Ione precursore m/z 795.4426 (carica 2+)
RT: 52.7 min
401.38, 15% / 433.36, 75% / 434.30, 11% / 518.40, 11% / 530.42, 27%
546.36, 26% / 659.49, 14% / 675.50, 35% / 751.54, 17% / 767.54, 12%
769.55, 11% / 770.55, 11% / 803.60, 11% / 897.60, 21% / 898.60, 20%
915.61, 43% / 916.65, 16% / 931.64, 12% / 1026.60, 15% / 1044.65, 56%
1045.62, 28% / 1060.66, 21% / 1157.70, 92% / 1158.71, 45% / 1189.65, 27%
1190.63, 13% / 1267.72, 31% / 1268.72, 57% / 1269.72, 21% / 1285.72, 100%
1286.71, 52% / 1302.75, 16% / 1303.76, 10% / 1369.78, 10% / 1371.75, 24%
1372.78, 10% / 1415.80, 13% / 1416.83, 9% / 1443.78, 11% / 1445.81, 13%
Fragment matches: y(3) at 401.38, b(1) at 433.36, b(1) 13C at 434.30, a(2) at 518.40, y(4) at 530.42, b(2) at 546.36, y(5) at 659.49, b(3) at 675.50, y(6)-H2O at 769.55, y(6)-NH3 at 770.55, b(4) at 803.60, y(7)-H2O at 897.60, y(7) at 915.61, y(7) 13C at 916.65, b(5) at 931.64, y(8)-H2O at 1026.60, y(8) at 1044.65, y(8) 13C at 1045.62, b(6) at 1060.66, y(9) at 1157.70, y(9) 13C at 1158.71, b(7) at 1189.65, b(7) 13C at 1190.63, b(8)-NH3 at 1285.72, b(8)-NH3 13C at 1286.71, b(8) at 1302.75, b(8) 13C at 1303.76, b(9) at 1415.80, b(9) 13C at 1416.83
Interpretation: (itraq8)-QLEQQEEILR [0.99]
PTMs: an iTRAQ 8-plex tag on the N-terminus; Elemental formula: C61[13C]7H116N19[15N]O23; Calculated monoisotopic mass: 1588.8727 Da; Precursor error: -1.3 ppm; Matched intensity: 79%; Backbone bonds with an ion: 9 of 9; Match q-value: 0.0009; Stretches of unproven order: none

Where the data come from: Sample: Rattus rattus. Rat INS-1E insulinoma cells were treated with palmitate or thapsigargin over a time course (0, 4, 16, 24 h) in biological duplicate, each set labelled with iTRAQ 8-plex. The study maps the beta-cell proteome response to lipotoxicity and ER stress. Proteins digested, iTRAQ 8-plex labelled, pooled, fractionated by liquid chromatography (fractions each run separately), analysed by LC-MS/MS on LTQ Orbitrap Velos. The sample: material: INS-1E insulinoma cells; strain: INS-1E. The peptides come from proteins digested with trypsin. Mass spectrometer LTQ Orbitrap Velos, fragmentation CID. Fragment masses are of low resolution, good to about 0.5 m/z.